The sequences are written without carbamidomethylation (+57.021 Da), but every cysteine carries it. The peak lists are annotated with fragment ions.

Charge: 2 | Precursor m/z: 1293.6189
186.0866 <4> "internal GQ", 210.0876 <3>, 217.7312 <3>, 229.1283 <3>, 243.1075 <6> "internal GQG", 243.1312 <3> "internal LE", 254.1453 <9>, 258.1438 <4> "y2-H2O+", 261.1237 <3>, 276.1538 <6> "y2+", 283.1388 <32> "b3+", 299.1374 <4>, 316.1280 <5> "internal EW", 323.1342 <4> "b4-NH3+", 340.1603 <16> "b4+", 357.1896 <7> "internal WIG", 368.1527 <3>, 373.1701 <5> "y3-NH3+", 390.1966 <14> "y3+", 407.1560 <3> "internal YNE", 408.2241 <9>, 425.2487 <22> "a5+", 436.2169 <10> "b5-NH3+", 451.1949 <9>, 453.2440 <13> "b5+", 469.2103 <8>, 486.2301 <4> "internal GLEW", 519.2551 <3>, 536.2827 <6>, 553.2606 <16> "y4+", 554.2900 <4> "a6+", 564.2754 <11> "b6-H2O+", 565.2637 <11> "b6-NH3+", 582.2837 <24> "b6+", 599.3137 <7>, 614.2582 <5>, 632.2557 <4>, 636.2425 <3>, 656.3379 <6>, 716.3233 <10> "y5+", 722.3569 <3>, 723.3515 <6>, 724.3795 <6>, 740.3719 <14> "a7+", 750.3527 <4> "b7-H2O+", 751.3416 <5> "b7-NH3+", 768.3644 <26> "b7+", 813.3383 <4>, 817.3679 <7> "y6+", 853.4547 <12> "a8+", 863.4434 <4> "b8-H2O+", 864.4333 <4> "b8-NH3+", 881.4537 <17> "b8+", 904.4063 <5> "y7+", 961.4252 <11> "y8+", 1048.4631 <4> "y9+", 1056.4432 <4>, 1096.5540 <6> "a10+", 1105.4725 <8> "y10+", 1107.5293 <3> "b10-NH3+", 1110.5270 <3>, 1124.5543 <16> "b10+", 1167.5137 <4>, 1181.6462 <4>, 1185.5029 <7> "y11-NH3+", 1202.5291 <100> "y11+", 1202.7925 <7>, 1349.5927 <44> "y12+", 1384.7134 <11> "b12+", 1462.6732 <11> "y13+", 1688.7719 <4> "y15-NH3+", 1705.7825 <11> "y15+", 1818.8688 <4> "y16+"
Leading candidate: PGQGLEWIGWIFPGSGSTYYNEK
Match confidence: high, 99%
Elemental formula: C122H168N28O35; Error: +0.2 ppm; Explained intensity: 82%; Bond coverage: 18 of 22; Taxon: Mus musculus

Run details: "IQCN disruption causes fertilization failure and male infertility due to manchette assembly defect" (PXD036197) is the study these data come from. Sample species: Mus musculus. The study examines how loss of the IQ-motif protein IQCN causes sperm head defects and fertilization failure. Calmodulin was immunoprecipitated from testes of wild-type and Iqcn knockout mice (two per group) and co-precipitated proteins were quantified label-free by LC-MS to find calmodulin-binding proteins altered by IQCN loss. Experimental condition: strain: C57BL/6J; material: testis; time: 8 weeks of age; extract: calmodulin immunoprecipitation eluate. Digestion: trypsin. Spectra from Q Exactive HF. These are deconvoluted peaks, so an ion of higher charge, the precursor included, can appear at its 1+ m/z.